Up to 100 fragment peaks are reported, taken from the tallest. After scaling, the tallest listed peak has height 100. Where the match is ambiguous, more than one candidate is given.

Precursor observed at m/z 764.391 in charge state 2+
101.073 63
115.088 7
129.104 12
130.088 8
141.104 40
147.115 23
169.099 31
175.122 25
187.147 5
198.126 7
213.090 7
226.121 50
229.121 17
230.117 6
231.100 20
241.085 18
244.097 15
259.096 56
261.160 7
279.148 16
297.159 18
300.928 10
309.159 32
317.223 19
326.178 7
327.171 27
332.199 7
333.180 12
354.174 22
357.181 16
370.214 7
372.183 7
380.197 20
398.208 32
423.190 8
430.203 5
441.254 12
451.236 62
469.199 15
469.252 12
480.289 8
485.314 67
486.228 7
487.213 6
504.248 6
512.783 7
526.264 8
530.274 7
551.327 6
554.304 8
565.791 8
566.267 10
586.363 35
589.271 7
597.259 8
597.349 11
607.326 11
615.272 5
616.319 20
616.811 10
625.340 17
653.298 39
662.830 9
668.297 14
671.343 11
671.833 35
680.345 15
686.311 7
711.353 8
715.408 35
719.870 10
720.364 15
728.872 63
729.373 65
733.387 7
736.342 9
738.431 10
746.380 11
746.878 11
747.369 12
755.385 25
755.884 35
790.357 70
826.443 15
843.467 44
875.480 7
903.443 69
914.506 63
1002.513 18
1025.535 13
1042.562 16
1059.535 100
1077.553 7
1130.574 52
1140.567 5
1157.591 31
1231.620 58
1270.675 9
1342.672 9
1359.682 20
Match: APQTAGVIHSDFER (99%)
PTMs: none | Matched intensity: 59% | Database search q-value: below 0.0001 | Order not shown by the fragments: F12-E13
Peak labels: 175.122: y1 | 451.236: y3 | 566.267: y4 | 653.298: y5 | 790.357: y6 | 903.443: y7 | 1002.513: y8 | 1059.535: y9 | 530.274: y9 2+ | 1130.574: y10 | 565.791: y10 2+ | 1231.620: y11 | 616.319: y11 2+ | 1359.682: y12 | 680.345: y12 2+ | 728.872: y13 2+ | 169.099: b2 | 297.159: b3 | 398.208: b4 | 526.264: b6 | 625.340: b7 | 738.431: b8 | 875.480: b9 | 1077.553: b11 | 671.343: y12-H2O 2+ | 671.833: y12-NH3 2+ | 719.870: y13-H2O 2+ | 720.364: y13-NH3 2+ | 279.148: b3-H2O | 380.197: b4-H2O | 607.326: b7-H2O | 141.104: a2 | 370.214: a4 | 755.385: p-H2O 2+ | 755.884: p-NH3 2+ | 198.126: internal PQ-CO | 226.121: internal PQ | 230.117: internal QT | 309.159: internal PQT-H2O | 327.171: internal PQT | 554.304: internal PQTAGV | 101.073: Imm-Q | 729.373: y13 2+ isotope

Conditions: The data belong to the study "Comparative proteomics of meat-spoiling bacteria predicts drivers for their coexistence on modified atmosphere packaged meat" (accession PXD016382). Conditions of this sample: material: bacterial cells; medium: meat simulation medium; time: exponential growth phase. The digest was prepared with trypsin. Instrument used: Q Exactive HF-X. Fragmentation used: HCD.